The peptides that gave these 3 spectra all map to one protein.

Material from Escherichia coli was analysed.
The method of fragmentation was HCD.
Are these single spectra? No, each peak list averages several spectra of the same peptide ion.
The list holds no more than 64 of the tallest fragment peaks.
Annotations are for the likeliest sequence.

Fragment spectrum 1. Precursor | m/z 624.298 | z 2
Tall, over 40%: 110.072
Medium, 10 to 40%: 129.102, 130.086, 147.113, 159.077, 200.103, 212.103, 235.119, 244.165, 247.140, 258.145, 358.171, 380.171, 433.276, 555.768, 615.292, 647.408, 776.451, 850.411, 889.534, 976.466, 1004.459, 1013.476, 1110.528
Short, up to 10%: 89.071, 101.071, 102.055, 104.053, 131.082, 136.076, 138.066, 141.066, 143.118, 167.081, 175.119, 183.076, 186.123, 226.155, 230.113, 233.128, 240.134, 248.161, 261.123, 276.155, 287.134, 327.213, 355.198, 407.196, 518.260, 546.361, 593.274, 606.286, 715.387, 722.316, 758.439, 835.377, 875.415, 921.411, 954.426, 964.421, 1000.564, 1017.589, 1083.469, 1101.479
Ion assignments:
  147.113 y1
  276.155 y2
  407.196 y3
  593.274 y4
  722.316 y5
  850.411 y6
  1013.476 y7
  1110.528 y8
  555.768 y8^2
  235.119 b2
  1101.479 b8
  129.102 y1-18
  130.086 y1-17
  258.145 y2-18
  380.171 b3-18
  954.426 b7-18
  1083.469 b8-18
  615.292 prec-18^2
  233.128 int PY-28
  261.123 int PY
  518.260 int PYKE
  835.377 int PYKEWM
  102.055 immonium E
  104.053 immonium M
  110.072 immonium H
  136.076 immonium Y
First choice: HPYKEWMEK 99%

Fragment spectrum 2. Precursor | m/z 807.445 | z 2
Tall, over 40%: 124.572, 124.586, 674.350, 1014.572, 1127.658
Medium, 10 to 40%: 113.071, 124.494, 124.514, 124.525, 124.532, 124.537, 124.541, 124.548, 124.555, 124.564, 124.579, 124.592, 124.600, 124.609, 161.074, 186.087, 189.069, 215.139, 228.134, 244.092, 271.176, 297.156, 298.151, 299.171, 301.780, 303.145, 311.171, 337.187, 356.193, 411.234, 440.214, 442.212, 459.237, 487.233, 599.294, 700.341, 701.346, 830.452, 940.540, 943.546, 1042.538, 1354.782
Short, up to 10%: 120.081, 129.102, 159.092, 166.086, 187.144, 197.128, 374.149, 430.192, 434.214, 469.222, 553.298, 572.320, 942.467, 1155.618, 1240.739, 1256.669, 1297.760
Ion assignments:
  166.086 y1
  674.350 y7
  830.452 y8
  1014.572 y10
  1127.658 y11
  1240.739 y12
  1297.760 y13
  1354.782 y14
  189.069 b2
  374.149 b5
  487.233 b6
  940.540 b10
  469.222 b6-18
  161.074 a2
  459.237 a6
  186.087 int AGG
  228.134 int GGL
  299.171 int AGGL
  120.081 immonium F
First choice: GMAGGLIAIRPPVGSAF 99%

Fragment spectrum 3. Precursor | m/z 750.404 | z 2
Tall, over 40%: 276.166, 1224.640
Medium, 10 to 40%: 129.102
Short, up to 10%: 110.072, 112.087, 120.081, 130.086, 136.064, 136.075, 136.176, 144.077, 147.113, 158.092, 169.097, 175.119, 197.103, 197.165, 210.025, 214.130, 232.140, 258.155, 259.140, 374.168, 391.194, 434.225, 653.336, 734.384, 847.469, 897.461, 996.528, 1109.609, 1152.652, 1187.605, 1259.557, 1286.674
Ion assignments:
  175.119 y1
  276.166 y2
  391.194 y3
  734.384 y6
  847.469 y7
  1187.605 y11
  1286.674 y12
  214.130 b2
  653.336 b7
  897.461 b9
  996.528 b10
  1109.609 b11
  1224.640 b12
  158.092 y1-17
  258.155 y2-18
  259.140 y2-17
  374.168 y3-17
  197.103 b2-17
  112.087 immonium R-17
First choice: GRVGPGELMVIDTR 99%

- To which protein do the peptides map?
  Glutamate synthase [NADPH] large chain (gltB, P09831).

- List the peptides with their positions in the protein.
  GRVGPGELMVIDTR (389-402), HPYKEWMEK (420-428), GMAGGLIAIRPPVGSAF (1301-1317).

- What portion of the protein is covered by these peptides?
  Coverage 3% (40/1486 residues).